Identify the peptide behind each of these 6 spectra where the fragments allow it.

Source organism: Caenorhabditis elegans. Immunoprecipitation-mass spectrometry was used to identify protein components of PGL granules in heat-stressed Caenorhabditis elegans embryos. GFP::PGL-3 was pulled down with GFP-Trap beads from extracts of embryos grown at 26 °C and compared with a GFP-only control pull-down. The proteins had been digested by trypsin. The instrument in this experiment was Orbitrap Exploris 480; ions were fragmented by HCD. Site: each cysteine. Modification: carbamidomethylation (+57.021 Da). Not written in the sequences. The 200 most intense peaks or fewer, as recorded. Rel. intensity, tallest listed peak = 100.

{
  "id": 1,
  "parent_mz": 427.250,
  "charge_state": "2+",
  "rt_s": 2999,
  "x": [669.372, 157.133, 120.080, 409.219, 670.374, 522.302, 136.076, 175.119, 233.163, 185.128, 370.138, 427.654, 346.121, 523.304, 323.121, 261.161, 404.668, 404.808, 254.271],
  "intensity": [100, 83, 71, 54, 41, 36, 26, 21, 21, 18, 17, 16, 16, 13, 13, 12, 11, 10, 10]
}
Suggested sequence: ALFIFSR
Estimated probability: 0.75
Ion assignments: imm(F) (120.080); a2 (157.133); y1 (175.119); b2 (185.128); int. LF-CO (233.163); int. LF (261.161); y3 (409.219); y4 (522.302); y4 isotope (523.304); y5 (669.372); y5 isotope (670.374)

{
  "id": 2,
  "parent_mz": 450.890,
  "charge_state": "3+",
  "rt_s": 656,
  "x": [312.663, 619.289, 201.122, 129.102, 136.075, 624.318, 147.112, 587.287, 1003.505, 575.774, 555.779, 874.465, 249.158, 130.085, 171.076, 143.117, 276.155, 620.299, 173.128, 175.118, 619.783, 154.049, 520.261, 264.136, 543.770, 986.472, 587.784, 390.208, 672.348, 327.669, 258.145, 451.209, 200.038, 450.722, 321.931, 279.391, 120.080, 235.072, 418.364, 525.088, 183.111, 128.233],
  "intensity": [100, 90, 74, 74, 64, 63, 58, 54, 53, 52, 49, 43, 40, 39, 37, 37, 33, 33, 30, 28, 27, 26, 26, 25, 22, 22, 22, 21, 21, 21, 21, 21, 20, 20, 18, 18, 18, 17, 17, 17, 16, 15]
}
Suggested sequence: LSM(ox)ENENLKEK
Estimated probability: 0.95
Share of listed intensity explained: 47%
Cleavages seen: 6 of 10
Protein's organism: Caenorhabditis elegans
Ion assignments: y1-H2O (129.102); y1-NH3 (130.085); y1 (147.112); a2 (173.128); b2-H2O (183.111); b2 (201.122); y2-H2O (258.145); y2 (276.155); y9-CH4SO^2+ (543.770); y9^2+ (575.774); y10-CH4SO^2+ (587.287); y10-CH4SO^2+ isotope (587.784); y10^2+ (619.289); y7 (874.465); y8-NH3 (986.472); y8 (1003.505)

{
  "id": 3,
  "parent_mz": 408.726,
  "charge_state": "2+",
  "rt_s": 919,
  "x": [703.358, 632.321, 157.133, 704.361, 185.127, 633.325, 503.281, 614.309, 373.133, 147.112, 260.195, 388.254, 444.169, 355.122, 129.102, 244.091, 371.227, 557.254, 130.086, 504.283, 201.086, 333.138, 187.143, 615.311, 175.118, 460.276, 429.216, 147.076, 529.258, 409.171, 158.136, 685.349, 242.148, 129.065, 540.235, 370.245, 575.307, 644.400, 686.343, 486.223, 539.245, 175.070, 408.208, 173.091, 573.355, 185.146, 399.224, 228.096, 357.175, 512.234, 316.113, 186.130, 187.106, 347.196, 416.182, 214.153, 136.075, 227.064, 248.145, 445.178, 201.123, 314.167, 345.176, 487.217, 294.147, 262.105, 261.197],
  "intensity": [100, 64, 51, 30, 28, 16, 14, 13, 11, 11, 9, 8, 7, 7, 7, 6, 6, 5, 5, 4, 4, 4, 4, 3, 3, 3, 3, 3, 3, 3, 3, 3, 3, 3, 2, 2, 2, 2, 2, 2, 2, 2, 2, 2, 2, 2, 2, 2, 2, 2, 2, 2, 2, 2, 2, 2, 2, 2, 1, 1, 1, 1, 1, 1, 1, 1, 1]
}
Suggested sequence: LAEDQLK
Estimated probability: 0.95
Share of listed intensity explained: 86%
Cleavages seen: 6 of 6
Protein's organism: Caenorhabditis elegans
Ion assignments: y1-H2O (129.102); y1-NH3 (130.086); y1 (147.112); a2 (157.133); a2 isotope (158.136); int. AE-CO (173.091); b2 (185.127); b2 isotope (186.130); int. AE (201.086); int. QL-CO (214.153); int. QL (242.148); int. DQ (244.091); y2 (260.195); y2 isotope (261.197); b3 (314.167); int. AED (316.113); int. EDQ-H2O (355.122); int. DQL (357.175); y3-H2O (370.245); y3-NH3 (371.227); int. EDQ (373.133); y3 (388.254); int. AEDQ (444.169); y4 (503.281); y4 isotope (504.283); a5 (529.258); b5-H2O (539.245); b5 (557.254); y5-H2O (614.309); y5-H2O isotope (615.311); y5 (632.321); y5 isotope (633.325); y6-H2O (685.349); y6 (703.358); y6 isotope (704.361)

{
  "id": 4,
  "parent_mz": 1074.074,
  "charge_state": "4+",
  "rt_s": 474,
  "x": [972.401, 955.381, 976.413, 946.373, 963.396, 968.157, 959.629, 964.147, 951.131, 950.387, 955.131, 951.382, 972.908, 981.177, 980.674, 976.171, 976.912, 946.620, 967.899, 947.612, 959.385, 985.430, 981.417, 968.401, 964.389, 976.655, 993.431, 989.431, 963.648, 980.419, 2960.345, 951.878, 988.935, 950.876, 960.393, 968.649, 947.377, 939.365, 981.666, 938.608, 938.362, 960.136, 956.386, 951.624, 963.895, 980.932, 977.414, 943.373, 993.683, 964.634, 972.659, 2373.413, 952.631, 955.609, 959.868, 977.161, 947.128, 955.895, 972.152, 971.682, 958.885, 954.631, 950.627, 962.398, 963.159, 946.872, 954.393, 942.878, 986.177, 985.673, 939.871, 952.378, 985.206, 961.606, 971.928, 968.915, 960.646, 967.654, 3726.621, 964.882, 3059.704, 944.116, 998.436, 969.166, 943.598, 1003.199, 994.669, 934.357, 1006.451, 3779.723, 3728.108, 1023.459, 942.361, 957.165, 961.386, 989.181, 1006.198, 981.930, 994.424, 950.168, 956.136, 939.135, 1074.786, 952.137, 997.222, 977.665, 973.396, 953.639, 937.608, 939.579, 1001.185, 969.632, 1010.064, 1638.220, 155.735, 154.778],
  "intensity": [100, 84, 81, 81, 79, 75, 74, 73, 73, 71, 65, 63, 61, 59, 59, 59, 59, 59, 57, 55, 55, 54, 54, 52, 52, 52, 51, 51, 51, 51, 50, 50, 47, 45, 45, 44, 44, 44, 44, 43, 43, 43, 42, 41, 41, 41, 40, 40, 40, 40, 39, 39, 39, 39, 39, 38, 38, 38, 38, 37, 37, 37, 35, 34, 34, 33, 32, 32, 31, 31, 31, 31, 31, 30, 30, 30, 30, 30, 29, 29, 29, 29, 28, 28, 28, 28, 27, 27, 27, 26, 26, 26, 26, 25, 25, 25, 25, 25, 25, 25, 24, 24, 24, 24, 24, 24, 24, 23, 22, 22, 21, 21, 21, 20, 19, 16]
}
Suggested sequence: unassigned

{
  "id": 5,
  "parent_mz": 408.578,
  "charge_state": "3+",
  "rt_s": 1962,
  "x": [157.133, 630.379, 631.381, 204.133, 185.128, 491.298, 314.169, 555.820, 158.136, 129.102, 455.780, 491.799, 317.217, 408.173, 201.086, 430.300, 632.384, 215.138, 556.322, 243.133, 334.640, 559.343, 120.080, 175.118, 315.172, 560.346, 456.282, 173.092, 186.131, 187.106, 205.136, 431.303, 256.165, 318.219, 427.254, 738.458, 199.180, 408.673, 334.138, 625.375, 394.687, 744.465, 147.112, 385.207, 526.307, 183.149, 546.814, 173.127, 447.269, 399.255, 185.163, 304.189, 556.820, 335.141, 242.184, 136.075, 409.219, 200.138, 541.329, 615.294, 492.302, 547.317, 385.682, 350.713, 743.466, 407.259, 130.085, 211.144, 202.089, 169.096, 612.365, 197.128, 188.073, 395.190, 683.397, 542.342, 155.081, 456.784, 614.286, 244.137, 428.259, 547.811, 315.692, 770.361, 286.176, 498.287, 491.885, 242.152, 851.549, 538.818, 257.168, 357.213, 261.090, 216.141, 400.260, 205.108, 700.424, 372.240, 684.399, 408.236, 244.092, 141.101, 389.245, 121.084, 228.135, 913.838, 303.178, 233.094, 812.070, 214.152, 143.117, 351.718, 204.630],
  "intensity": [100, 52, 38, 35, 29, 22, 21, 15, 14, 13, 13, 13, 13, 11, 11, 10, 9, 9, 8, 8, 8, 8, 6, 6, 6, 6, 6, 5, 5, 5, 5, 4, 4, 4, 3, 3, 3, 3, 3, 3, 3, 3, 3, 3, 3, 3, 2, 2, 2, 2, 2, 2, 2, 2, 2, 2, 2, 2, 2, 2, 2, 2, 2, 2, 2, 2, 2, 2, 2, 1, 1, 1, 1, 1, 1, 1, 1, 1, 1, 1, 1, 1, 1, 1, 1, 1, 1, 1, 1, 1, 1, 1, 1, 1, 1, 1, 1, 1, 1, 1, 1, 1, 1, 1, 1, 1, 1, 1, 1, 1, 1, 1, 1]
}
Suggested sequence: IEAPIANALRR
Estimated probability: 0.80
Ion assignments: y1 (175.118); a2 (215.138); a2 isotope (216.141); b2 (243.133); b2 isotope (244.137); a3 (286.176); y8^3+ (304.189); b3 (314.169); b3 isotope (315.172); y6^2+ (350.713); y8-NH3^2+ (447.269); y8^2+ (455.780); y8^2+ isotope (456.282); y8^2+ 2nd isotope (456.784); y9^2+ (491.298); y9^2+ isotope (491.799); y9^2+ 2nd isotope (492.302); y10-H2O^2+ (546.814); y10-H2O^2+ isotope (547.317); y10^2+ (555.820); y10^2+ isotope (556.322); y10^2+ 2nd isotope (556.820); p^2+ (612.365); y6-NH3 (683.397); y6-NH3 isotope (684.399); y6 (700.424)

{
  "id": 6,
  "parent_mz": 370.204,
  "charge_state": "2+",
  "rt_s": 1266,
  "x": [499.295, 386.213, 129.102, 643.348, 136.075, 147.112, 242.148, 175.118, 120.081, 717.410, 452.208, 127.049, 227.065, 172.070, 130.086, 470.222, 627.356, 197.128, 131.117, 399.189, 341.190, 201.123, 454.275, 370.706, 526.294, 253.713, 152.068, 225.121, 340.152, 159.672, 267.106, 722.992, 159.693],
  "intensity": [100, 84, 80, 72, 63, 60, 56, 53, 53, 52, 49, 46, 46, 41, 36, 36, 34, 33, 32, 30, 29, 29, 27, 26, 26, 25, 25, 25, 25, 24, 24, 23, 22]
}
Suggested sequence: unknown